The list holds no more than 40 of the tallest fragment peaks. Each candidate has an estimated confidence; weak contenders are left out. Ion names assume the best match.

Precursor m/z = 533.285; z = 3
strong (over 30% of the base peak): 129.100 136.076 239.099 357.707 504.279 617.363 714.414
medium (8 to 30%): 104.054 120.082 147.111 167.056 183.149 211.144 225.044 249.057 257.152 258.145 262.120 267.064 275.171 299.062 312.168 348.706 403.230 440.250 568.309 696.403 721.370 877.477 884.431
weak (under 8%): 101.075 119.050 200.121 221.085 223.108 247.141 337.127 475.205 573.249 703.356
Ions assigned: y1 +K 147.111; y2 +Q 275.171; y4 +GA 403.230; y5 +T 504.279; y6 +L 617.363; y7 +P 714.414; y7++ 357.707; y8 +Y 877.477; b6 721.370; b7 +Y 884.431; y2-NH3 258.145; y7-H2O 696.403; y7-H2O++ 348.706; b6-H2O 703.356; internal PL-CO 183.149; internal PL 211.144; internal FN 262.120; internal PLTGA 440.250; internal PLTGAQ 568.309; imm(M) 104.054; imm(F) 120.082; imm(Y) 136.076
Possible identities:
1. MKFNISYPLTGAQK (99%)
PTMs: none
Chemical formula: C73H116N18O20S
Explained intensity: 70%
Bonds covered: 7 of 13
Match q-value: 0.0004
Neutral mass: 1596.833 Da
Order not fixed by the main ion series: M1-S6, G11-A12

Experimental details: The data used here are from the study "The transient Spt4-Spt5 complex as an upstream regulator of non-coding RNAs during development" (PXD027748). Sample organism: Paramecium tetraurelia. Anti-FLAG M2 agarose immunoprecipitation from whole-cell lysates, glycine or 3xFLAG peptide elution; TCEP reduction, MMTS blocking, trypsin digestion; nanoACQUITY RP-18 nano-LC, 160 min ACN gradient, Q Exactive data-dependent MS/MS. Protease: trypsin. Mass spectrometer: Q Exactive.